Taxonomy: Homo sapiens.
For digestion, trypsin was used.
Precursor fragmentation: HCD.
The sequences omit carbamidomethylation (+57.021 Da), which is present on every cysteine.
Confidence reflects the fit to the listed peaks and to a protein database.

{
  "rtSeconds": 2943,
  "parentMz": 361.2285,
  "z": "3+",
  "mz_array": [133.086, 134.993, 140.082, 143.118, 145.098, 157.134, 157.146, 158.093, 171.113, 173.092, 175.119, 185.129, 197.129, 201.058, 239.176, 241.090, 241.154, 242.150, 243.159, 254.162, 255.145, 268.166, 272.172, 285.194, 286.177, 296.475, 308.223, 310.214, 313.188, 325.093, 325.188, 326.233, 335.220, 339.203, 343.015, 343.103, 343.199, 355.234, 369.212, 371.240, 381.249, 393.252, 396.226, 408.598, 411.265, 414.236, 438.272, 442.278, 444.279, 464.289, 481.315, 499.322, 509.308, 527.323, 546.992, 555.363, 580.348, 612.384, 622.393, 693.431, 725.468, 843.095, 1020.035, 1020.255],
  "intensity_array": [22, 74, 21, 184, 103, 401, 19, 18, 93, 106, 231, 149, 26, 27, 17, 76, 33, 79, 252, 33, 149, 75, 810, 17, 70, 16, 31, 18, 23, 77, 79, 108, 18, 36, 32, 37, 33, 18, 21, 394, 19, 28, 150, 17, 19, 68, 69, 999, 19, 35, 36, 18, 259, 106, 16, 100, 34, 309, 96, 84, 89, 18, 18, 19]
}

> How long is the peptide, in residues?
11 residues in total.

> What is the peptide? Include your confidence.
ALTALGLAVPR
Confidence: 0.99

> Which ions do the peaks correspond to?
y4	442.278
y2	272.172
a2	157.134
y3	371.240
y6	612.384
b6-H2O	509.308
y1	175.119
internal LG-CO	143.118
y2-NH3	255.145
b2	185.129
b6	527.323
internal TA	173.092
internal TA-CO	145.098
y5	555.363
b7-H2O	622.393
internal LG	171.113
y7	725.468
b8-H2O	693.431
internal ALG	242.150
b3-H2O	268.166
b3	286.177
b4-H2O	339.203
y2-H2O	254.162
internal TALG	343.199
internal VP	197.129
internal LAVP	381.249
y1-NH3	158.093
a6	499.322
internal ALGL	355.234

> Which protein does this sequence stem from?
ATPase family gene 2 protein homolog B (AFG2B, Q9BVQ7), residues 225 to 235.

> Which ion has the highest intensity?
The peak at m/z 442.278 is y4: the last 4 residues (AVPR), charge 1+.

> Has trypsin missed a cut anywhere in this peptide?
No.